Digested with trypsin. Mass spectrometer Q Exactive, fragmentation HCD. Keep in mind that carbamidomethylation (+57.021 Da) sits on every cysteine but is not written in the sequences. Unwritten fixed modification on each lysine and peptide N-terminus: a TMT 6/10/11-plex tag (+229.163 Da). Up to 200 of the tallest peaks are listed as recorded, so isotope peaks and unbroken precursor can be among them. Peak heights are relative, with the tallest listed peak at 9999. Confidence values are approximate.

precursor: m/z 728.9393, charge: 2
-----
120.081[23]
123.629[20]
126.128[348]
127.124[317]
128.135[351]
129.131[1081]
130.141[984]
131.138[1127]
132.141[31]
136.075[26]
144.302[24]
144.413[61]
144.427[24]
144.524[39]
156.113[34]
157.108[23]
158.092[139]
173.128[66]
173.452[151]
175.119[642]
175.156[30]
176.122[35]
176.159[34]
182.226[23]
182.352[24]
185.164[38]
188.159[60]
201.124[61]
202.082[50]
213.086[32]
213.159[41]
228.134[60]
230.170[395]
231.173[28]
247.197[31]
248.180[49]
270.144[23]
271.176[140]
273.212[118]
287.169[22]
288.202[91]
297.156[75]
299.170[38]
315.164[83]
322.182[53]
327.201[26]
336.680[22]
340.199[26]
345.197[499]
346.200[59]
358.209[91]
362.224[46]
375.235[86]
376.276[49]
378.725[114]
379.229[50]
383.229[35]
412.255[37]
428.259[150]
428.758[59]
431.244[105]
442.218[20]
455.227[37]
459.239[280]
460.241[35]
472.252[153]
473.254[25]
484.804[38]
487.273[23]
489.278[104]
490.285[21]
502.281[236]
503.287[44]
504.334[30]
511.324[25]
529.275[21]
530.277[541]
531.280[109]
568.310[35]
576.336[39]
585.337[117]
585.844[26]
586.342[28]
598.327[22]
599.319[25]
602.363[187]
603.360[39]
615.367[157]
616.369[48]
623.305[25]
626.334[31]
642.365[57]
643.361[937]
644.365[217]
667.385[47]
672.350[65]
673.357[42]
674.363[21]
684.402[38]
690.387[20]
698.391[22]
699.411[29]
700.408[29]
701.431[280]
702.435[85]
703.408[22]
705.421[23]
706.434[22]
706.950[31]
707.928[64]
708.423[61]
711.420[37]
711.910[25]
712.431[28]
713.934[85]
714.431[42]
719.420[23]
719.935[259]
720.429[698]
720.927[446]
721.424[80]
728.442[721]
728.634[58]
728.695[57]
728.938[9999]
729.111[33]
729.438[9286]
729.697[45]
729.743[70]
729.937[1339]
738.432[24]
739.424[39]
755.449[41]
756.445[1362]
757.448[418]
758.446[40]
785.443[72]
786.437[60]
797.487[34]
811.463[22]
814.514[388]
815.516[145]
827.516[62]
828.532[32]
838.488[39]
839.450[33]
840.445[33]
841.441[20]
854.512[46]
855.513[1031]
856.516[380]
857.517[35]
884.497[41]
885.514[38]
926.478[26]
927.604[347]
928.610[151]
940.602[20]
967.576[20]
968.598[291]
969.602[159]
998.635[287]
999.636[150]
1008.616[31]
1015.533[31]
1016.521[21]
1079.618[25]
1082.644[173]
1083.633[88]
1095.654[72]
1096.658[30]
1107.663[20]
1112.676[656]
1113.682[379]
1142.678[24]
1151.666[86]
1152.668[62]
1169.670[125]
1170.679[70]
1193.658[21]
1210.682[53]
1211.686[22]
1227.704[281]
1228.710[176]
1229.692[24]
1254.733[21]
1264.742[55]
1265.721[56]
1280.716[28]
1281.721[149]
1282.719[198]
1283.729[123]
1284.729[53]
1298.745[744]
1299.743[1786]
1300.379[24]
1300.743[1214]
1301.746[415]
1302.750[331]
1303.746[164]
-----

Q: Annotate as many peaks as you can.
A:
126.128,reporter
127.124,reporter
128.135,reporter
129.131,reporter
130.141,reporter
131.138,reporter
132.141,reporter 13C
157.108,y1-H2O+
158.092,y1-NH3+
173.128,int SL-CO
175.119,y1+
176.122,y1+ 13C
185.164,int LV-CO
201.124,int SL
202.082,int NS
213.159,int LV
228.134,int LN
230.170,intact tag
231.173,intact tag 13C
271.176,y2-NH3+
288.202,y2+
297.156,int LNS-H2O
299.170,int NAL
315.164,int LNS
327.201,int VLN
345.197,b1+
346.200,b1+ 13C
358.209,y3-NH3+
375.235,y3+
412.255,int NALL
431.244,a2+
442.218,b2-NH3+
459.239,b2+
460.241,b2+ 13C
472.252,y4-NH3+
473.254,y4-NH3+ 13C
489.278,y4+
490.285,y4+ 13C
502.281,a3+
503.287,a3+ 13C
530.277,b3+
531.280,b3+ 13C
585.337,y5-NH3+
586.342,y5-NH3+ 13C
602.363,y5+
615.367,a4+
616.369,a4+ 13C
626.334,b4-NH3+
643.361,b4+
644.365,b4+ 13C
684.402,y6-NH3+
701.431,y6+
702.435,y6+ 13C
719.935,precursor-H2O++
720.429,precursor-NH3++
720.927,precursor-NH3++ 13C
721.424,precursor-NH3++ 13C2
728.938,precursor++
729.438,precursor++ 13C
729.937,precursor++ 13C2
738.432,b5-H2O+
739.424,b5-NH3+
756.445,b5+
757.448,b5+ 13C
758.446,b5+ 13C2
797.487,y7-NH3+
814.514,y7+
815.516,y7+ 13C
827.516,a6+
838.488,b6-NH3+
855.513,b6+
856.516,b6+ 13C
857.517,b6+ 13C2
927.604,y8+
928.610,y8+ 13C
940.602,a7+
968.598,b7+
969.602,b7+ 13C
998.635,y9+
999.636,y9+ 13C
1082.644,b8+
1095.654,y10-NH3+
1096.658,y10-NH3+ 13C
1112.676,y10+
1113.682,y10+ 13C
1151.666,b9-H2O+
1152.668,b9-H2O+ 13C
1169.670,b9+
1170.679,b9+ 13C
1264.742,b10-H2O+
1265.721,b10-NH3+

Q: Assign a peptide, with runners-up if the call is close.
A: DNALLVLNSLR, 0.99

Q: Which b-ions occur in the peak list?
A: b1, b2, b3, b4, b5, b6, b7, b8 and b9.